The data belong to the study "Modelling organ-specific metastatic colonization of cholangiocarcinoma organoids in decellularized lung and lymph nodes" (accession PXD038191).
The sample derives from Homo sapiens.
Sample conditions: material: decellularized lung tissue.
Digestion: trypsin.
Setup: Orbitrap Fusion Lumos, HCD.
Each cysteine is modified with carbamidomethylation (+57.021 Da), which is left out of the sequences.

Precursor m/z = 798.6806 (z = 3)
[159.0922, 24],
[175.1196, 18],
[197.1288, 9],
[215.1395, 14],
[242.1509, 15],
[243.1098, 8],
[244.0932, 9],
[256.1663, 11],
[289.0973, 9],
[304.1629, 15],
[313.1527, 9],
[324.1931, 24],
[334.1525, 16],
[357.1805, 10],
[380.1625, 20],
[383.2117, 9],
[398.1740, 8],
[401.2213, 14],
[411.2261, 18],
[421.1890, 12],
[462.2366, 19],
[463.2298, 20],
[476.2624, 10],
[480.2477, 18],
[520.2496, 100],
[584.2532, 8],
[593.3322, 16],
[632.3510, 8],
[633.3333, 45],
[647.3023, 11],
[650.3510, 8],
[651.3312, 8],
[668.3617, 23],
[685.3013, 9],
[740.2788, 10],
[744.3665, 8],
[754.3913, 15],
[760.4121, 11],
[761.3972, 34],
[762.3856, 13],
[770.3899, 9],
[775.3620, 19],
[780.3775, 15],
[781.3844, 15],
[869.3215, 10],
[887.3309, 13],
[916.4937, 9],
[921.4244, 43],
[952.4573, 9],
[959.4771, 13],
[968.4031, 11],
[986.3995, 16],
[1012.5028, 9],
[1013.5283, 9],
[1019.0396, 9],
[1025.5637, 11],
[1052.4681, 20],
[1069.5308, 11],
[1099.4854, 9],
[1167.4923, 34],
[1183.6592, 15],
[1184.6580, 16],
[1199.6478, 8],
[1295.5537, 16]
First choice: EGYCFTEVLQN(+0.98)MCQIGSSNR, probability 98%
Modified residues: deamidation on N11
Calculated monoisotopic mass: 2393.0086 Da
Mass error: +4.7 ppm
Cleavages seen: 11 of 19
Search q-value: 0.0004
From protein: Fibrillin-1 (FBN1, P35555)
Protein's organism: Homo sapiens
Precursor neutral mass: 2393.020 Da
Explained peaks:
[159.0922, 24] (?),
[175.1196, 18] (y1),
[197.1288, 9] (?),
[215.1395, 14] (?),
[242.1509, 15] (?),
[243.1098, 8] (?),
[244.0932, 9] (?),
[256.1663, 11] (?),
[289.0973, 9] (?),
[304.1629, 15] (?),
[313.1527, 9] (?),
[324.1931, 24] (?),
[334.1525, 16] (?),
[357.1805, 10] (LQN(+0.98) internal),
[380.1625, 20] (?),
[383.2117, 9] (?),
[398.1740, 8] (?),
[401.2213, 14] (?),
[411.2261, 18] (?),
[421.1890, 12] (?),
[462.2366, 19] (?),
[463.2298, 20] (y4),
[476.2624, 10] (?),
[480.2477, 18] (?),
[520.2496, 100] (y5),
[584.2532, 8] (y10++),
[593.3322, 16] (?),
[632.3510, 8] (?),
[633.3333, 45] (y6),
[647.3023, 11] (?),
[650.3510, 8] (?),
[651.3312, 8] (?),
[668.3617, 23] (?),
[685.3013, 9] (?),
[740.2788, 10] (b6-H2O),
[744.3665, 8] (y7-NH3),
[754.3913, 15] (?),
[760.4121, 11] (?),
[761.3972, 34] (y7),
[762.3856, 13] (?),
[770.3899, 9] (?),
[775.3620, 19] (?),
[780.3775, 15] (?),
[781.3844, 15] (?),
[869.3215, 10] (b7-H2O),
[887.3309, 13] (b7),
[916.4937, 9] (?),
[921.4244, 43] (y8),
[952.4573, 9] (?),
[959.4771, 13] (?),
[968.4031, 11] (b8-H2O),
[986.3995, 16] (b8),
[1012.5028, 9] (?),
[1013.5283, 9] (?),
[1019.0396, 9] (?),
[1025.5637, 11] (?),
[1052.4681, 20] (y9),
[1069.5308, 11] (?),
[1099.4854, 9] (b9),
[1167.4923, 34] (y10),
[1183.6592, 15] (?),
[1184.6580, 16] (?),
[1199.6478, 8] (?),
[1295.5537, 16] (y11)